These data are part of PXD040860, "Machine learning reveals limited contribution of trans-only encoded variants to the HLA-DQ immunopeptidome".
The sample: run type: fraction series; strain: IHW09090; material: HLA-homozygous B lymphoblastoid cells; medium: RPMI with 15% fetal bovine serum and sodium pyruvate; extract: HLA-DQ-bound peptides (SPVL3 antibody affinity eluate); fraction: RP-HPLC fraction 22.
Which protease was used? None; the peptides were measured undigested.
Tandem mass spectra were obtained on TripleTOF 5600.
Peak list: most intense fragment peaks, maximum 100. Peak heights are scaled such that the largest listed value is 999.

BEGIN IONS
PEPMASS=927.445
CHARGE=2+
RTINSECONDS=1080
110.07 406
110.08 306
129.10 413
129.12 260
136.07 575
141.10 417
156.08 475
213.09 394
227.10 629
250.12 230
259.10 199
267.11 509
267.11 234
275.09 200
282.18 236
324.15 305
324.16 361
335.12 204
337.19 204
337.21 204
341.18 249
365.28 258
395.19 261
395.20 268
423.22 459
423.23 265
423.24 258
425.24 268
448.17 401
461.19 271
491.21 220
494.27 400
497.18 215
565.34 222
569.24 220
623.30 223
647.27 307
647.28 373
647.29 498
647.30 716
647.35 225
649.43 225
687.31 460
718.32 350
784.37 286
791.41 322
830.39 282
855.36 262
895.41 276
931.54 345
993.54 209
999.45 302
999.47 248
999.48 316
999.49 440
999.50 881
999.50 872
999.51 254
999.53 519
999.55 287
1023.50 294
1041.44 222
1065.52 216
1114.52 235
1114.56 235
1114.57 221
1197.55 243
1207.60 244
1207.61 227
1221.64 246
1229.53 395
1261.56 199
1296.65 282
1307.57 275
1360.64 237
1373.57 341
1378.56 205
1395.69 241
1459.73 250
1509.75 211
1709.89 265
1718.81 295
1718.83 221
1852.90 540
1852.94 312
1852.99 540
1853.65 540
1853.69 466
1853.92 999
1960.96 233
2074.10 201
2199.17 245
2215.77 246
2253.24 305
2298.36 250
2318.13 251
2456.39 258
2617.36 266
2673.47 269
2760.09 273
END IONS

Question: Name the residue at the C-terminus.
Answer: That is histidine (H).

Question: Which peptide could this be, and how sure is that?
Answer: APPEVVM[Oxidation]DPALAAQYEH, 0.99

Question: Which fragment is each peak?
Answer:
| m/z | ion |
|---|---|
| 448.17 | y3 |
| 647.28 | y5 |
| 718.32 | y6 |
| 999.49 | y9 |
| 1114.52 | y10 |
| 1261.56 | y11 |
| 1360.64 | y12 |
| 395.19 | b4 |
| 494.27 | b5 |
| 1023.50 | b10 |
| 1207.60 | b12 |
| 267.11 | y2-H2O |
| 1197.55 | y11-CH4SO |
| 1395.69 | y13-CH4SO |
| 1718.83 | y16-CH4SO |
| 141.10 | a2 |
| 110.07 | imm H |
| 136.07 | imm Y |

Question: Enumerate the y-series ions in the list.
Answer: y3, y5, y6, y9, y10, y11 and y12.

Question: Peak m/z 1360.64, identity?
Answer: m/z 1360.64, ion y12, the last 12 residues (VMDPALAAQYEH), charge 1+.